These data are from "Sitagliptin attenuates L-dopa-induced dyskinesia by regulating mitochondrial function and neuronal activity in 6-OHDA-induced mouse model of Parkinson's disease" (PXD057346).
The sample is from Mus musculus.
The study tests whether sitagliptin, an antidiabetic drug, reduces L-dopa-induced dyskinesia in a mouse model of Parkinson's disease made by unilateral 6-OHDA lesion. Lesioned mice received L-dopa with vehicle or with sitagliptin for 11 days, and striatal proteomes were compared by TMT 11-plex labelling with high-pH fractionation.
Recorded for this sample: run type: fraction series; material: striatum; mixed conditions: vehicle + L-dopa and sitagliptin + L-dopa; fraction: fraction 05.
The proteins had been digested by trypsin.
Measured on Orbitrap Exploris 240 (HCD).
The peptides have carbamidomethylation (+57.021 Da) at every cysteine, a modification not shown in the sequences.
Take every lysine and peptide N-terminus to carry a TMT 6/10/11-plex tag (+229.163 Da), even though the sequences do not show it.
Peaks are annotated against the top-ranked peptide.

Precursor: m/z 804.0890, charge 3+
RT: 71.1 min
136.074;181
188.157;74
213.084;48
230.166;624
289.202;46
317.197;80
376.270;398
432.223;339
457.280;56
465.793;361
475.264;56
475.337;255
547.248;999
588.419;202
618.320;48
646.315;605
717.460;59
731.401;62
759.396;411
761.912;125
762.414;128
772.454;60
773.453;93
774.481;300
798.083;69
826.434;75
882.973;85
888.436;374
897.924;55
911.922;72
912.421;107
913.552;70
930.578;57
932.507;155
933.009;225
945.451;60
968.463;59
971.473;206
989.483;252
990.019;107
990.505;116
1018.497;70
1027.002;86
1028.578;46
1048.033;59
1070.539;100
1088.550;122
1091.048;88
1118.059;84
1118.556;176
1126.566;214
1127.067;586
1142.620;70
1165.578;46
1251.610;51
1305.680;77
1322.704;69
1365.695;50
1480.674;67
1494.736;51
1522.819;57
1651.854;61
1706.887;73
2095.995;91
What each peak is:
- 376.270: y1 +K
- 475.337: y2 +V
- 588.419: y3 +I
- 717.460: y4 +E
- 774.481: y5 +G
- 930.578: y6 +R
- 465.793: y6 2+
- 1322.704: y9 +YND
- 1522.819: y11 +TV
- 761.912: y11 2+
- 1651.854: y12 +E
- 826.434: y12 2+
- 882.973: y13 2+ +I
- 932.507: y14 2+ +V
- 990.019: y15 2+ +D
- 317.197: b1 +S
- 432.223: b2 +D
- 547.248: b3 +D
- 646.315: b4 +V
- 759.396: b5 +I
- 888.436: b6 +E
- 989.483: b7 +T
- 1088.550: b8 +V
- 1251.610: b9 +Y
- 1480.674: b11 +ND
- 911.922: b14 2+ +RGE
- 968.463: b15 2+ +I
- 913.552: y6-NH3
- 457.280: y6-NH3 2+
- 1028.578: y7-NH3
- 1142.620: y8-NH3
- 1305.680: y9-NH3
- 971.473: b7-H2O
- 1070.539: b8-H2O
- 289.202: a1
- 618.320: a4
- 731.401: a5
- 798.083: p-H2O 3+
- 136.074: Imm-Y
- 230.166: intact tag
- 762.414: y11 2+ isotope
- 912.421: b14 2+ isotope
- 933.009: y14 2+ isotope
ID: SDDVIETVYNDRGEIVK
Est. probability: 0.99
Modifications: only the fixed ones
Molecular formula: C99[13C]8H174N24[15N]2O36
Precursor error: -14.2 ppm
Matched intensity: 78%
Backbone bonds with an ion: 15 of 16
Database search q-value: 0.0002
Species: Mus musculus